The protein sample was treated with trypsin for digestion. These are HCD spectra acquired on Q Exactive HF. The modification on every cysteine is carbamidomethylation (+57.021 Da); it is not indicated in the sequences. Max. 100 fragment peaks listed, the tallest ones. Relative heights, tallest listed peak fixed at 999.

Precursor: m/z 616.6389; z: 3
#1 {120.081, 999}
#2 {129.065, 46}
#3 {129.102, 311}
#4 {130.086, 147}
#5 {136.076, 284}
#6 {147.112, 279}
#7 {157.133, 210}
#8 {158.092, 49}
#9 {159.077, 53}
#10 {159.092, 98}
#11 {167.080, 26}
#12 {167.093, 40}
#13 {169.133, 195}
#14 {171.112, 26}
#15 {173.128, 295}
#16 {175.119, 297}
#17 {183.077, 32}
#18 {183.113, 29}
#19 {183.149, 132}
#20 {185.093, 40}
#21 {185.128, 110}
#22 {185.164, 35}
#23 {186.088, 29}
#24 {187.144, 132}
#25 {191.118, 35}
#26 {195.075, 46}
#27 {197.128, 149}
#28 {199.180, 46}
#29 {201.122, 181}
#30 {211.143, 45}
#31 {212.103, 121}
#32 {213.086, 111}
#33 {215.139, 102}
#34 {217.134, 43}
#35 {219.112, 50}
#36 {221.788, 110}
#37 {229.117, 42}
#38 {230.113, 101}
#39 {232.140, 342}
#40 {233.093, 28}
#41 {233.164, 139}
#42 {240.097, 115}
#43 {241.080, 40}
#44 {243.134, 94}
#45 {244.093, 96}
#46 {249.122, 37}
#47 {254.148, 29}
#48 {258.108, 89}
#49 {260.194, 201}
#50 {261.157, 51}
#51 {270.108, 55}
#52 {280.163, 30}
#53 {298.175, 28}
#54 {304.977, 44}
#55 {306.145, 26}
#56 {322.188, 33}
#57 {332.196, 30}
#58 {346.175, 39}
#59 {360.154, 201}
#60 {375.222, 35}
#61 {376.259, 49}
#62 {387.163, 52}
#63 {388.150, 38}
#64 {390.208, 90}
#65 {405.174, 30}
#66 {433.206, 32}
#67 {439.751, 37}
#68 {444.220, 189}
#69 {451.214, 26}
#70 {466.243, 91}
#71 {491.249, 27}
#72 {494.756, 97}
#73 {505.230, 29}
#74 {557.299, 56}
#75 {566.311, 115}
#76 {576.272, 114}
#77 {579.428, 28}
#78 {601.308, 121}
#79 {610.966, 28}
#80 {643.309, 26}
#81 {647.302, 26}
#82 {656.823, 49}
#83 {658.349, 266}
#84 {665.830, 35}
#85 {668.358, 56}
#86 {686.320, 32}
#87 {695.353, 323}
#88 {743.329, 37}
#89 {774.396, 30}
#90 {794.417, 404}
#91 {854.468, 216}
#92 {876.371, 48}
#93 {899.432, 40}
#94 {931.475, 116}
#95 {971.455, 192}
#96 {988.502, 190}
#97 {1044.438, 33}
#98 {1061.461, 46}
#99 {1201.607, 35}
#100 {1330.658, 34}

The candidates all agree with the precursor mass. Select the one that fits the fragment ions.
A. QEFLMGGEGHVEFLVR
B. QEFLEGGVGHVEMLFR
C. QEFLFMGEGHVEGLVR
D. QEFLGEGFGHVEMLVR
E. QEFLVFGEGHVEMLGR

B.

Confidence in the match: 99%
Fragment ions: [(175.119, "y1"), (322.188, "y2"), (566.311, "y4"), (695.353, "y5"), (794.417, "y6"), (931.475, "y7"), (466.243, "y7++"), (988.502, "y8"), (494.756, "y8++"), (1201.607, "y11"), (601.308, "y11++"), (1330.658, "y12"), (665.830, "y12++"), (258.108, "b2"), (405.174, "b3"), (647.302, "b5"), (158.092, "y1-NH3"), (656.823, "y12-H2O++"), (240.097, "b2-H2O"), (241.080, "b2-NH3"), (387.163, "b3-H2O"), (388.150, "b3-NH3"), (686.320, "b6-H2O"), (743.329, "b7-H2O"), (899.432, "b9-H2O"), (230.113, "a2"), (610.966, "precursor-NH3+++"), (244.093, "internal-EGG"), (120.081, "immonium F")]